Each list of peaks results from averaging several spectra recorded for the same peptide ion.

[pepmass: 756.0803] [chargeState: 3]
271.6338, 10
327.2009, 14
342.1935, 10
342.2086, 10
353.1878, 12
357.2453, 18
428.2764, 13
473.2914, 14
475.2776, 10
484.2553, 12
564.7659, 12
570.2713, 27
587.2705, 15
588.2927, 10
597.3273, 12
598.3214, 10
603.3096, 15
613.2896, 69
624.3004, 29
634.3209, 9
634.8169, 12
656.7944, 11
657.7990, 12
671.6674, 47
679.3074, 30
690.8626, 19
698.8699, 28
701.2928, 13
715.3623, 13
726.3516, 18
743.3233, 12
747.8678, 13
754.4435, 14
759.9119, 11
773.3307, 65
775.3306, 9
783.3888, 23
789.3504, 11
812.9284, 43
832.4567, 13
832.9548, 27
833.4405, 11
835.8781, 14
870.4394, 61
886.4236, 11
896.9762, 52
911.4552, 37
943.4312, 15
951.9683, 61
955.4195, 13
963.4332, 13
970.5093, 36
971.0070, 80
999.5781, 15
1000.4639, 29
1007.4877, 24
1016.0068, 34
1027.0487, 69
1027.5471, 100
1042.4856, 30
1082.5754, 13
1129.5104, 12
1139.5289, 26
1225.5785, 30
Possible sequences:
- NVLFEGILLKPSMVTPGADHK: good, 90%
Elemental formula: C103H168N26O29S
Calculated mass: 2265.2191 Da
Explained intensity: 41%
Backbone bonds with an ion: 9 of 20
What each peak is: b3 327.2009, y11(2+) 570.2713, b5 603.3096, int. PSMVTP 613.2896, y6 624.3004, y12(2+) 634.3209, y12(2+)+i 634.8169, y13(2+) 690.8626, y16(2+) 832.4567, y16(2+)+i 832.9548, y17(2+) 896.9762, y18(2+) 970.5093, y18(2+)+i 971.0070, b9 999.5781, y19(2+) 1027.0487, y19(2+)+i 1027.5471, y10 1042.4856, y11 1139.5289

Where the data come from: Species sampled: Zea mays. Which fragmentation method? CID.